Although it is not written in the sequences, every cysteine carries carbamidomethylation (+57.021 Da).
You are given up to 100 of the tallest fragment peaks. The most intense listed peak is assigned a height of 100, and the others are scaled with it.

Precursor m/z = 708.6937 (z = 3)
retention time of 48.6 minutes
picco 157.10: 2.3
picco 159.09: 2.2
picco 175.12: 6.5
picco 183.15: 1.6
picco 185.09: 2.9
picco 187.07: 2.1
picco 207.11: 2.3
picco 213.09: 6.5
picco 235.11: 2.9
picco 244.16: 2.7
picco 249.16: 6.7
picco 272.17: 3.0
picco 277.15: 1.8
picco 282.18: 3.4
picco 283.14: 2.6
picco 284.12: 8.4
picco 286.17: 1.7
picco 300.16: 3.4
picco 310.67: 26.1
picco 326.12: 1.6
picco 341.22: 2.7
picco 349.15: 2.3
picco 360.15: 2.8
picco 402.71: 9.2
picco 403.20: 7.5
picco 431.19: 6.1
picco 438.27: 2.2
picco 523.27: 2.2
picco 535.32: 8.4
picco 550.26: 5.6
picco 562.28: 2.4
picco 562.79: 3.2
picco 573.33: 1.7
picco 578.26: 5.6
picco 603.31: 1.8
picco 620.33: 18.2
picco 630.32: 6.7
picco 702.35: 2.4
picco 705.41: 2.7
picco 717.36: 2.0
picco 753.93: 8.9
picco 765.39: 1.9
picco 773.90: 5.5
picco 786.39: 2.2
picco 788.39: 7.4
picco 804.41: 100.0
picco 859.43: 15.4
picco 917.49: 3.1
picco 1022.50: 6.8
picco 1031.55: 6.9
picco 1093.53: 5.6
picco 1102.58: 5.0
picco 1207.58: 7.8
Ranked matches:
1) APDFFPIAYANLPSPPNHR [98%]
Monoisotopic mass: 2123.0589 Da; Share of listed intensity explained: 75%; Bonds covered: 12 of 18; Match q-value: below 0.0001; From protein: Dynein heavy chain, cytoplasmic (NEZAVI_LOCUS2277, A0A9P0DZZ6); Location: 3119-3137; Neutral mass: 2123.059 Da; Order not fixed by the main ion series: A1-D3, P6-I7, P13-S14, P16-H18
Peak labels: 175.12 (y1), 523.27 (y4), 620.33 (y5), 310.67 (y5++), 804.41 (y7), 402.71 (y7++), 917.49 (y8), 1102.58 (y10), 773.90 (y14++), 284.12 (b3), 431.19 (b4), 578.26 (b5), 788.39 (b7), 859.43 (b8), 1022.50 (b9), 1093.53 (b10), 1207.58 (b11), 765.39 (y14-NH3++), 550.26 (a5), 157.10 (int(PS-CO)), 185.09 (int(PS)), 207.11 (int(AY-CO)), 213.09 (int(PD)), 235.11 (int(AY)), 282.18 (int(PIA)), 349.15 (int(YAN)), 360.15 (int(PDF)), 717.36 (int(PDFFPI))

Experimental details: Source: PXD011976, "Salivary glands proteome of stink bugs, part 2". The sample derives from Nezara viridula. Sample conditions: material: salivary glands; sex and stage: mature female; extract: soluble protein extract, trypsin digest. The peptides come from proteins digested with trypsin. Instrument for these spectra: Q Exactive Plus.